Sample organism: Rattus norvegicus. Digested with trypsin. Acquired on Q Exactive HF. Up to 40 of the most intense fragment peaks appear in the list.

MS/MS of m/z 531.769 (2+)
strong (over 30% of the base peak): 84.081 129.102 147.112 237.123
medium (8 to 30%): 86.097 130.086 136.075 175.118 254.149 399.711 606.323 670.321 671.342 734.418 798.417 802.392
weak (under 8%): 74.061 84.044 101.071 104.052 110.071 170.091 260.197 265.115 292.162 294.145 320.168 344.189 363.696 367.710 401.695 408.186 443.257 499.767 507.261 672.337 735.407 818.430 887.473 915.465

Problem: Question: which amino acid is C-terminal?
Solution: Lysine, i.e. K.

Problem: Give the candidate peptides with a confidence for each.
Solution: TYKYVNM(+15.99)K
Match confidence: 0.99

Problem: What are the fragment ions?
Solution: y1-H2O at 129.102, a2 at 237.123, y1 at 147.112, Imm-K-NH3 at 84.081, y1-NH3 at 130.086, y5-CH4SO at 606.323, y6-CH4SO at 734.418, y5 at 670.321, y6²⁺ at 399.711, Imm-Y at 136.075, y6 at 798.417, y4 at 507.261, y3 at 408.186, a1 at 74.061, p-CH4SO²⁺ at 499.767, y6-CH4SO²⁺ at 367.710, b2 at 265.115, Imm-M at 104.052, y2 at 294.145, y4-CH4SO at 443.257

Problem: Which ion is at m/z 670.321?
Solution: The ion at m/z 670.321 is y5, corresponding to the last 5 residues (YVNMK), charge 1+.

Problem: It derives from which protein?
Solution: NADH dehydrogenase [ubiquinone] iron-sulfur protein 8, mitochondrial (Ndufs8, A0A8I6AL00), residues 62 to 69.

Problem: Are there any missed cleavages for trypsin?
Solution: Uncut after K3; total 1.